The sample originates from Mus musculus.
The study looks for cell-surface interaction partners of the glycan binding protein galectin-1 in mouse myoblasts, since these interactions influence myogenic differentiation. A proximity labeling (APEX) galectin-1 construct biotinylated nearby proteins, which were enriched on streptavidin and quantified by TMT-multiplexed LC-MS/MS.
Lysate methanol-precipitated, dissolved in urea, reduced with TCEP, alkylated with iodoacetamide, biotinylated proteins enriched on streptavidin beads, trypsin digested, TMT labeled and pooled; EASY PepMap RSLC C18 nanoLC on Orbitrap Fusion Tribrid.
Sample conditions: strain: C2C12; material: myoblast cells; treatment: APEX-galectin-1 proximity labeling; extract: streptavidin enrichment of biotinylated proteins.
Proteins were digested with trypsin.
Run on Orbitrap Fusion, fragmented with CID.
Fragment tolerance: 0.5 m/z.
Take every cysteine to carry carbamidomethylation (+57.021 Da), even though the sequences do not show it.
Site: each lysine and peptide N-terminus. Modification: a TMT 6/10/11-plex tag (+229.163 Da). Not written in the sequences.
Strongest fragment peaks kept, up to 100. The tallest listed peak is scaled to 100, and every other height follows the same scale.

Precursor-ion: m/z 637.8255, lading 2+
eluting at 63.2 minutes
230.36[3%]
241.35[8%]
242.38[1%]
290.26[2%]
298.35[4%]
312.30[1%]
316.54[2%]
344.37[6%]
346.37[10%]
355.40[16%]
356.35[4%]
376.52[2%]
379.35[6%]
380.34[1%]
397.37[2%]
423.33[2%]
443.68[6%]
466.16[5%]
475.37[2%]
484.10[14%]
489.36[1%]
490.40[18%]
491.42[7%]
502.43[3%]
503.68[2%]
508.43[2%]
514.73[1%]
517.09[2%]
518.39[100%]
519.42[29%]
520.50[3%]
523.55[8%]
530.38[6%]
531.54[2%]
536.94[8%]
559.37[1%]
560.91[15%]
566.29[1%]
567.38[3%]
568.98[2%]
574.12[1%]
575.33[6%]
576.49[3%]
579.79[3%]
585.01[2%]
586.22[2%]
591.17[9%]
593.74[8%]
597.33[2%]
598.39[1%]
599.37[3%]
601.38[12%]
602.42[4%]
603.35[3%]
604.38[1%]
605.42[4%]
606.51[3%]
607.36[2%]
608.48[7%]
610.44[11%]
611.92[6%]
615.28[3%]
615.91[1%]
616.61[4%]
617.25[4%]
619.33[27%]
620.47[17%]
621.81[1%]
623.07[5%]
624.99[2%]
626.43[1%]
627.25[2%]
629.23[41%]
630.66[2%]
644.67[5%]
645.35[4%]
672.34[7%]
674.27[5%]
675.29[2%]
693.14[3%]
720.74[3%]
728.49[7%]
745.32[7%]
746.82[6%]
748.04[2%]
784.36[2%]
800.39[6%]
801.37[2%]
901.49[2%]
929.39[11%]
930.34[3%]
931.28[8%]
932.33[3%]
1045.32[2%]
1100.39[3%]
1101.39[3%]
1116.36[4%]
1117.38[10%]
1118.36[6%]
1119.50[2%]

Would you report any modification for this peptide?
No reportable modification.

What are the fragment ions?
{"y3+ +GNR": 346.37, "y6+ +AQE": 674.27, "y7+ +A": 745.32, "b2+ +NW": 530.38, "b3+ +A": 601.38, "b4+ +A": 672.34, "b5+ +Q": 800.39, "b6+ +E": 929.39, "b8+ +GN": 1100.39, "p-H2O++": 629.23, "b2+ isotope": 531.54, "b3+ isotope": 602.42, "y6+ isotope": 675.29, "b5+ isotope": 801.37, "b6+ isotope": 930.34, "b8+ isotope": 1101.39}

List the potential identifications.
NWAAQEGNR 0.99

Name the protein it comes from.
Death domain-containing membrane protein NRADD (Nradd, Q8CJ26), residues 188 to 196.

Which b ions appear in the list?
b2, b3, b4, b5, b6 and b8.

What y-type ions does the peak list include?
y3, y6 and y7.

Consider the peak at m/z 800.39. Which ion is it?
The peak at m/z 800.39 is assigned to b5+, which represents the first 5 residues (NWAAQ), charge 1+.